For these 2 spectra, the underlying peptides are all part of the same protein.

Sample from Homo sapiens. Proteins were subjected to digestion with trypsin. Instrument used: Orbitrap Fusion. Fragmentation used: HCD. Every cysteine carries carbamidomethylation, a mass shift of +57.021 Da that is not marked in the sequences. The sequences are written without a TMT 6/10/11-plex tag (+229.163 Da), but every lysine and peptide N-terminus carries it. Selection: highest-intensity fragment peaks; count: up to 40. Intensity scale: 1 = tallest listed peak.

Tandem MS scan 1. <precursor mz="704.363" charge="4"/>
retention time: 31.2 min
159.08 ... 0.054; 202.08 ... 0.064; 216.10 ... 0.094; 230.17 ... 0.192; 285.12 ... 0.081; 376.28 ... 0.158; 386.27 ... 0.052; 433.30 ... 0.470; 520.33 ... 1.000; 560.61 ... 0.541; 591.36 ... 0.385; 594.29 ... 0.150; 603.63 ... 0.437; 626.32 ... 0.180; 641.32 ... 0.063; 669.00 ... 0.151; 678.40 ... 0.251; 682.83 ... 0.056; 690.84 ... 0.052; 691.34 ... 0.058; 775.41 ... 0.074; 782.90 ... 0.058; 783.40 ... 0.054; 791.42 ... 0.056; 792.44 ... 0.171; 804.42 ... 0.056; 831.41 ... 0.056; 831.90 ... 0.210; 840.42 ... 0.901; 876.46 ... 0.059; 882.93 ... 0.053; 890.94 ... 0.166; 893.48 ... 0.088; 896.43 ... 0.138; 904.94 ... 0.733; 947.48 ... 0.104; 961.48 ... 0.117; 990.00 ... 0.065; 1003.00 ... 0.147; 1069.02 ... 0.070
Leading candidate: RHAEQERDELADEITNSASGK
P(correct): 0.99
Ion assignments: 376.28 (y1 +K); 433.30 (y2 +G); 520.33 (y3 +S); 591.36 (y4 +A); 678.40 (y5 +S); 792.44 (y6 +N); 893.48 (y7 +T); 386.27 (b1 +R); 626.32 (b8(2+)); 690.84 (b9(2+) +E); 782.90 (b11(2+) +LA); 840.42 (b12(2+) +D); 560.61 (b12(3+)); 904.94 (b13(2+) +E); 603.63 (b13(3+)); 961.48 (b14(2+) +I); 641.32 (b14(3+)); 1069.02 (b16(2+) +TN); 775.41 (y6-17); 876.46 (y7-17); 831.41 (b12-18(2+)); 831.90 (b12-17(2+)); 896.43 (b13-17(2+)); 1003.00 (b15-18(2+)); 159.08 (internal SA); 202.08 (internal NS); 216.10 (internal TN); 230.17 (cleaved tag); 691.34 (b9(2+)+i)

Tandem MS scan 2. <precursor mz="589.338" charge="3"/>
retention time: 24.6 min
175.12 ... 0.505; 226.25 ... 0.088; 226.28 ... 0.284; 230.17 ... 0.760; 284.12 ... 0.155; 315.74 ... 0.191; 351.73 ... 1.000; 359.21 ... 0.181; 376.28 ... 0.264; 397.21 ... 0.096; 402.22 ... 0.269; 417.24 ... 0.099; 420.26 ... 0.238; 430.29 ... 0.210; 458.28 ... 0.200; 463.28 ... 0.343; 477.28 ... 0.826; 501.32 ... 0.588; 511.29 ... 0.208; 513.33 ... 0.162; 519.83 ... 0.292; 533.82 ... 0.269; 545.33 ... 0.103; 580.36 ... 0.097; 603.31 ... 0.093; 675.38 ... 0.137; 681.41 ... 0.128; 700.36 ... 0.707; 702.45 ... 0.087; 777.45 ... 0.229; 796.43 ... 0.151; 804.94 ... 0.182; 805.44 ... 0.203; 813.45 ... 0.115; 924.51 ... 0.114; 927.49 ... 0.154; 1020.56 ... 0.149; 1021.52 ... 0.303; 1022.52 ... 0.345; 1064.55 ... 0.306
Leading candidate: KDHNIPGELER
P(correct): 0.99
Ion assignments: 175.12 (y1 +R); 417.24 (y3 +LE); 603.31 (y5 +GE); 700.36 (y6 +P); 927.49 (y8 +NI); 1064.55 (y9 +H); 702.45 (b2 +KD); 351.73 (b2(2+)); 420.26 (b3(2+) +H); 477.28 (b4(2+) +N); 533.82 (b5(2+) +I); 675.38 (b8(2+) +PGE); 796.43 (y7-17); 284.12 (internal PGE); 397.21 (internal IPGE); 230.17 (cleaved tag)

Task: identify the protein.
Myosin-10 (MYH10, P35580).